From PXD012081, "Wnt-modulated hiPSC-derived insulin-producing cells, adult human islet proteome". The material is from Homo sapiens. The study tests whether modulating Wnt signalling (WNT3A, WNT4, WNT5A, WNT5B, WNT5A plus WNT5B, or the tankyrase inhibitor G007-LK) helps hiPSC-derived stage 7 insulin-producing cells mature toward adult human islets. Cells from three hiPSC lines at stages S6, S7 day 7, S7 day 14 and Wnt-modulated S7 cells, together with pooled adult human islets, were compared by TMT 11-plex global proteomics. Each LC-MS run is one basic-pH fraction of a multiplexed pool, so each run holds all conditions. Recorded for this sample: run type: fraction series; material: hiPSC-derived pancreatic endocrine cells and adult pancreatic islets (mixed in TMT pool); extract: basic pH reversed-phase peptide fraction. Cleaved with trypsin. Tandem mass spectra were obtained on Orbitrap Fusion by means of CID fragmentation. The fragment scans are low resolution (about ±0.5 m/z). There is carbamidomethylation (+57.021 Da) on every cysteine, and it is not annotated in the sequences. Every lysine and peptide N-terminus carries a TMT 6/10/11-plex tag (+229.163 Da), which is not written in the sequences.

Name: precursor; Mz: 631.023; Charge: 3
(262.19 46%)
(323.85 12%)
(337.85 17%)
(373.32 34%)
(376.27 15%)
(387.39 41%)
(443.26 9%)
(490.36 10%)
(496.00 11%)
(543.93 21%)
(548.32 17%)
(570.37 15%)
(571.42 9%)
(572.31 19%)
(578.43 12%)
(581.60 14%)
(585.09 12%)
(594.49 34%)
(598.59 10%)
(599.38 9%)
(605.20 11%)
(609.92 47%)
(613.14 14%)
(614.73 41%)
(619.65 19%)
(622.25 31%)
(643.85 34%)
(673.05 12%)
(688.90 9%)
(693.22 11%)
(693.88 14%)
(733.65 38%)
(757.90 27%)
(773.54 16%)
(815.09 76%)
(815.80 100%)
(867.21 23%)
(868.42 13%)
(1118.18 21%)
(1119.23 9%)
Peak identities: y2 at 262.19 | y5 at 605.20 | b2²⁺ at 337.85 | b3 at 773.54 | b3²⁺ at 387.39 | b6²⁺ at 543.93 | b7²⁺ at 594.49 | b8²⁺ at 643.85 | b9²⁺ at 693.88 | b10²⁺ at 757.90 | b11²⁺ at 815.80
Peptide candidates:
1. KSVPSETVVEDSR (99%)
Modifications: only the fixed ones | Molecular formula: C75[13C]8H141N19[15N]2O28 | Calculated monoisotopic mass: 1890.0464 Da | Backbone bonds with an ion: 8 of 12 | Neutral mass: 1890.047 Da | Order not shown by the fragments: K1-S2, P4-E6, S12-R13